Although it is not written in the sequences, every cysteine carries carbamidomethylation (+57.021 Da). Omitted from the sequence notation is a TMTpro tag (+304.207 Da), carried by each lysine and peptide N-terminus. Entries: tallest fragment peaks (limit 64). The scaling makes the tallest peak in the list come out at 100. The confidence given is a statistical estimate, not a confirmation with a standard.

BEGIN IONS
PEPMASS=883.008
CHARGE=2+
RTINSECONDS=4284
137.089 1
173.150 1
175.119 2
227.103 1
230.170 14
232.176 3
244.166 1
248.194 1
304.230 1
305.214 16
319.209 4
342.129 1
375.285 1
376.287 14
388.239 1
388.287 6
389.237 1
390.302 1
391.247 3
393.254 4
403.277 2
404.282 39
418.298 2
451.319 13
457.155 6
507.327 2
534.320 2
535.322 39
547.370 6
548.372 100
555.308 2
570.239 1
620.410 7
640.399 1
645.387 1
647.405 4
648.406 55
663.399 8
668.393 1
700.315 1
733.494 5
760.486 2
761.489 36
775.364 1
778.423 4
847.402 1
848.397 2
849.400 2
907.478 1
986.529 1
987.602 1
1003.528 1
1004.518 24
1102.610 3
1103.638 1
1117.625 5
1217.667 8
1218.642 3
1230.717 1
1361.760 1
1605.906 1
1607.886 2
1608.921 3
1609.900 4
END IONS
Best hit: VMLLPEDDPK
Chance of being right: 99%
Runners-up: n/a
Mods: only the fixed ones
Formula: C67[13C]14H135N13[15N]4O23S
Monoisotopic mass: 1763.9989 Da
Explained intensity: 77%
Backbone bonds with an ion: 8 of 9
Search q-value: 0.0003
Observed mass: 1764.001 Da
Annotated peaks: 227.103 [PE internal], 305.214 [intact tag], 342.129 [PED internal], 376.287 [a1], 404.282 [b1], 451.319 [y1], 457.155 [PEDD internal], 507.327 [a2], 535.322 [b2], 548.372 [y2], 620.410 [a3], 645.387 [y3-H2O], 648.406 [b3], 663.399 [y3], 733.494 [a4], 761.489 [b4], 778.423 [y4], 1004.518 [y6], 1102.610 [b7]

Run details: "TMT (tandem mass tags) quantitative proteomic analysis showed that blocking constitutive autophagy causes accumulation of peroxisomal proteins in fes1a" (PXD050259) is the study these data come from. Derived from Arabidopsis thaliana. Recorded for this sample: material: seedlings; medium: MS solid medium. Peptides were generated by digestion with trypsin. Tandem mass spectra were obtained on Q Exactive HF by means of HCD fragmentation.